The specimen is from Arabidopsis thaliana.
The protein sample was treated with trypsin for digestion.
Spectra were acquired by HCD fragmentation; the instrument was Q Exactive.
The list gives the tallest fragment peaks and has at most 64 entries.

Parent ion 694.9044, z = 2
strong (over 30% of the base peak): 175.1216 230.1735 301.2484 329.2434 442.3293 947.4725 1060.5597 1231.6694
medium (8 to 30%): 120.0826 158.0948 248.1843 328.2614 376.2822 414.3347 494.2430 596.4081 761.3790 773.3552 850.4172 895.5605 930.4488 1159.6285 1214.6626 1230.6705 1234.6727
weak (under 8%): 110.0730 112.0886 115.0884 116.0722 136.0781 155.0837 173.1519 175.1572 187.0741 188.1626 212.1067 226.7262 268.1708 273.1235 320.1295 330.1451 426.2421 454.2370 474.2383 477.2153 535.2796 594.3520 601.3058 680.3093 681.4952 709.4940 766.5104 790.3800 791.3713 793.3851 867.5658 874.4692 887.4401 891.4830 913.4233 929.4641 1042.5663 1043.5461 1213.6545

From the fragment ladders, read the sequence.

The precursor at m/z 694.9044, charge 2+, has a neutral mass of 1387.794 Da.

The y series goes from the C-terminus, and its starting value is water plus a proton (19.018):
y1 175.1216: +156.1038 = R
y ion 494.2430: +319.1214 = a stretch of undetermined residues
y ion 680.3093: +186.0663 = a gap that could be W, or A + D, or E + G
y ion 793.3851: +113.0758 = L/I
y ion 850.4172: +57.0321 = G
y ion 947.4725: +97.0553 = P
y ion 1060.5597: +113.0872 = L/I
Mass difference, last y ion to MH+: 328.24 = V with the terminal +229.16

b-ion ladder, read starting at the N-terminus, from a single proton (1.007):
b1 329.2434: +328.2361 = V with the terminal +229.16
b2 442.3293: +113.0859 = L/I
b4 596.4081: +154.0788 = a gap that could be G + P
b5 709.4940: +113.0859 = L/I
b6 766.5104: +57.0164 = G
b7 895.5605: +129.0501 = E

Reading, N- to C-terminus: [+229.1629]-VLPGLGE(319.1214 Da)R (unresolved stretches are given as masses). Leu and Ile weigh the same, so both are written L.

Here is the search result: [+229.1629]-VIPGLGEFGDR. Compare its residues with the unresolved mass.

Gap 319.1214 -> FGD (319.117)
Its calculated mass is 1387.766 Da, and the precursor gives 1387.794.

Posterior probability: 0.99
Matched peaks:
imm(R-NH3)	112.0886
imm(F)	120.0826
int(PG)	155.0837
y1-NH3	158.0948
y1	175.1216
int(GE)	187.0741
intact tag	230.1735
int(IPG)	268.1708
y2-NH3	273.1235
a1	301.2484
int(FGD)	320.1295
b1	329.2434
y3-NH3	330.1451
a2	414.3347
b2	442.3293
int(PGLGE)	454.2370
y9 2+	474.2383
y4-NH3	477.2153
y4	494.2430
b4	596.4081
int(PGLGEF)	601.3058
y6	680.3093
a5	681.4952
b5	709.4940
b6	766.5104
y7	793.3851
y8	850.4172
a7	867.5658
b7	895.5605
y9-H2O	929.4641
y9-NH3	930.4488
y9	947.4725
y10	1060.5597